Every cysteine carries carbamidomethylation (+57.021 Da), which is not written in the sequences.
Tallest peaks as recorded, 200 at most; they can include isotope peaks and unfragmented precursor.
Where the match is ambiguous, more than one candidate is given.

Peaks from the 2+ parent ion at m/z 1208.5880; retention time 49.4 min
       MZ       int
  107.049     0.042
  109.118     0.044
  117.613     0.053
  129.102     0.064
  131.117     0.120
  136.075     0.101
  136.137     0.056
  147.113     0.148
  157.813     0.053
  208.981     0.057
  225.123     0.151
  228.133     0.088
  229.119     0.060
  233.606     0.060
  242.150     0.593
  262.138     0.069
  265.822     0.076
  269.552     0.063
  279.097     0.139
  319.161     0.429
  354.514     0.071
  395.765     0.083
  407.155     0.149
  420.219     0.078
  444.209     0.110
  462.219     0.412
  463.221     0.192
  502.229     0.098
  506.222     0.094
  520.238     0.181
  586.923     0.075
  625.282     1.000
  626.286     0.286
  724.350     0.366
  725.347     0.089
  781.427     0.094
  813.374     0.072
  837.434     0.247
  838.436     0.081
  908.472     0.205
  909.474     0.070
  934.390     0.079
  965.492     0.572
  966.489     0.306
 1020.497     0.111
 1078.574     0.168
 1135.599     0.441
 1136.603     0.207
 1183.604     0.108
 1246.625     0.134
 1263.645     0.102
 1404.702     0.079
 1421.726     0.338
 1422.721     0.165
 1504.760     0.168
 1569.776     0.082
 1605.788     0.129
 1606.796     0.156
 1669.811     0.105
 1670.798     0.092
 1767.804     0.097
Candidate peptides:
1. IQYDLNTM(+15.99)GTQGLGALVYE(+14.02)GDK - 0.90
Chemical formula: C105H166N26O37S; Monoisotopic mass: 2415.1628 Da; Bond coverage: 16 of 21
Annotation: y1 +K (147.113) | y2 +D (262.138) | y3 +G (319.161) | y4 +E(+14.02) (462.219) | y5 +Y (625.282) | y6 +V (724.350) | y7 +L (837.434) | y8 +A (908.472) | y9 +G (965.492) | y10 +L (1078.574) | y11 +G (1135.599) | y12 +Q (1263.645) | y14 +GT (1421.726) | y16 +TM(+15.99) (1669.811) | b2 +IQ (242.150) | b4 +YD (520.238) | y1-H2O (129.102) | y4-H2O (444.209) | y12-NH3 (1246.625) | y14-NH3 (1404.702) | y15-CH4SO (1504.760) | b2-NH3 (225.123) | b4-H2O (502.229) | internal LN (228.133) | internal DL (229.119) | internal YD (279.097) | internal QYD (407.155) | internal VYE(+14.02)G (463.221) | internal YDLN (506.222) | imm(Y) (136.075) | y5 M+1 (626.286) | y6 M+1 (725.347) | y7 M+1 (838.436) | y8 M+1 (909.474) | y9 M+1 (966.489) | y11 M+1 (1136.603) | y14 M+1 (1422.721)

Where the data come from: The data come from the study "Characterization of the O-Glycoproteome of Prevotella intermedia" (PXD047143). The sample comes from Prevotella intermedia ATCC 25611 = DSM 20706. Sample conditions: strain: ATCC 25611. Proteolytic enzyme: trypsin. For these measurements the instrument was Orbitrap Fusion Lumos.